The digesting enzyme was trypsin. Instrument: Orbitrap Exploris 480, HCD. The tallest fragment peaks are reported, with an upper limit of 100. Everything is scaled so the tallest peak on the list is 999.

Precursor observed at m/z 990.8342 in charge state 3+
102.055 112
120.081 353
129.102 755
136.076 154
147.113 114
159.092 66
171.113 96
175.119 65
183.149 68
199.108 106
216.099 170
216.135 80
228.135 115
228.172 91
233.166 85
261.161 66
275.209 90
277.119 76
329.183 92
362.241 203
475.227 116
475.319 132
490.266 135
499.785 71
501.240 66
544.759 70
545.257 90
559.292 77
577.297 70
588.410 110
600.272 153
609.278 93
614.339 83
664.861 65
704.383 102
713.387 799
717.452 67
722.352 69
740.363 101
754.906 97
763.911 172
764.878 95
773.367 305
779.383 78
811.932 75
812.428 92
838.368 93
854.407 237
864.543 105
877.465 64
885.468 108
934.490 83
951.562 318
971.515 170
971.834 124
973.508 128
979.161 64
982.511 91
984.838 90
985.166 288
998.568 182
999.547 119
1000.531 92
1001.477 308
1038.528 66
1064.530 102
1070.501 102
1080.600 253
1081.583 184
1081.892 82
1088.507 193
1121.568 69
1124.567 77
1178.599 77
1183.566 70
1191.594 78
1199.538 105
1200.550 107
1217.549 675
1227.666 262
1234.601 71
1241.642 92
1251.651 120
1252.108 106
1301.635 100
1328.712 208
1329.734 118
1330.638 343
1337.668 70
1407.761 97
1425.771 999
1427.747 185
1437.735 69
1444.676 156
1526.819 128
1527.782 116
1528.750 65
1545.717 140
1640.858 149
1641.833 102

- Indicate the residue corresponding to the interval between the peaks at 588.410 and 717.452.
  Here the gap is 129.042, a match for glutamate (E) with its residue mass of 129.043.

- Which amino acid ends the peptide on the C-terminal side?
  Lysine, written K.

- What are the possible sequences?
  KVFDSYNFSEINTPTFESFELLSKK [near certain]

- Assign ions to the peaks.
  * 147.113 = y1
* 275.209 = y2
* 362.241 = y3
* 588.410 = y5
* 717.452 = y6
* 951.562 = y8
* 1080.600 = y9
* 1227.666 = y10
* 614.339 = y10²⁺
* 1328.712 = y11
* 664.861 = y11²⁺
* 1425.771 = y12
* 713.387 = y12²⁺
* 1526.819 = y13
* 763.911 = y13²⁺
* 1640.858 = y14
* 877.465 = y15²⁺
* 228.172 = b2
* 490.266 = b4
* 577.297 = b5
* 740.363 = b6
* 854.407 = b7
* 1001.477 = b8
* 501.240 = b8²⁺
* 1088.507 = b9
* 544.759 = b9²⁺
* 1217.549 = b10
* 609.278 = b10²⁺
* 1330.638 = b11
* 1444.676 = b12
* 1545.717 = b13
* 773.367 = b13²⁺
* 129.102 = y1-H2O
* 1407.761 = y12-H2O
* 704.383 = y12-H2O²⁺
* 754.906 = y13-H2O²⁺
* 811.932 = y14-H2O²⁺
* 812.428 = y14-NH3²⁺
* 559.292 = b5-H2O
* 722.352 = b6-H2O
* 1070.501 = b9-H2O
* 1199.538 = b10-H2O
* 600.272 = b10-H2O²⁺
* 984.838 = precursor-H2O³⁺
* 985.166 = precursor-NH3³⁺
* 171.113 = int. TP-CO
* 199.108 = int. TP
* 216.099 = int. NT
* 216.135 = int. SK
* 228.135 = int. IN
* 277.119 = int. FE
* 329.183 = int. INT
* 102.055 = E immonium
* 120.081 = F immonium
* 136.076 = Y immonium
* 545.257 = b9²⁺ iso1
* 1200.550 = b10-H2O iso1

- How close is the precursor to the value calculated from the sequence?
  The m/z should be 990.8306 in theory, so the error is +3.7 ppm.

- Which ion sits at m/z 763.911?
  The ion y13²⁺ accounts for m/z 763.911: the last 13 residues (TPTFESFELLSKK), charge 2+.

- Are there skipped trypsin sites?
  Uncut after K1 and K24; total 2.

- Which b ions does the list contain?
  b2, b4, b5, b6, b7, b8, b9, b10, b11, b12 and b13.